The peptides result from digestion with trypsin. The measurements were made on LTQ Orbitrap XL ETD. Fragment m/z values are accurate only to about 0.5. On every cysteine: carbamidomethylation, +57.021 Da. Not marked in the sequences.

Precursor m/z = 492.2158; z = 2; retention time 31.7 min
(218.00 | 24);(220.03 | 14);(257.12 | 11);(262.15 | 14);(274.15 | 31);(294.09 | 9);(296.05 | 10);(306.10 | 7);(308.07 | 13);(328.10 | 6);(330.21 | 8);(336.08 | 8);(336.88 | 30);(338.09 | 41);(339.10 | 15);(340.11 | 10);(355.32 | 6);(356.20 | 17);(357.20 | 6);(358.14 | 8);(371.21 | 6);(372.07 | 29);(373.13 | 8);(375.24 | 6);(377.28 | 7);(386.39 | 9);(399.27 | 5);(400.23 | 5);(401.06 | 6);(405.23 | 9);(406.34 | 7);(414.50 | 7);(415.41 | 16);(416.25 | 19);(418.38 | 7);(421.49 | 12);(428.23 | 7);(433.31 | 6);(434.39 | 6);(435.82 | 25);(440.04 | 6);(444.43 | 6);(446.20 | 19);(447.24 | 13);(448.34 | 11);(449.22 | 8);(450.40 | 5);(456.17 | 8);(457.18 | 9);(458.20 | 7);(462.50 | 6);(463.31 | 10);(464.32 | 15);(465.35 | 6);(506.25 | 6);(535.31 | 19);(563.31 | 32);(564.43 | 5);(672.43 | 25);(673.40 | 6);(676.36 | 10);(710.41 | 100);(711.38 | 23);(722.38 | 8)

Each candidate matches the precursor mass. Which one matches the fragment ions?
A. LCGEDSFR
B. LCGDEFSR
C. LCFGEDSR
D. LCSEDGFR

C, i.e. LCFGEDSR. b and y ion matches: 5 for A, 7 for B, 10 for C and 4 for D.

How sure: 99%
Ions assigned:
y2: 262.15
b2: 274.15
y3: 377.28
y7^2: 435.82
y4: 506.25
y5: 563.31
y5 13C: 564.43
y6: 710.41
y6 13C: 711.38
b6: 722.38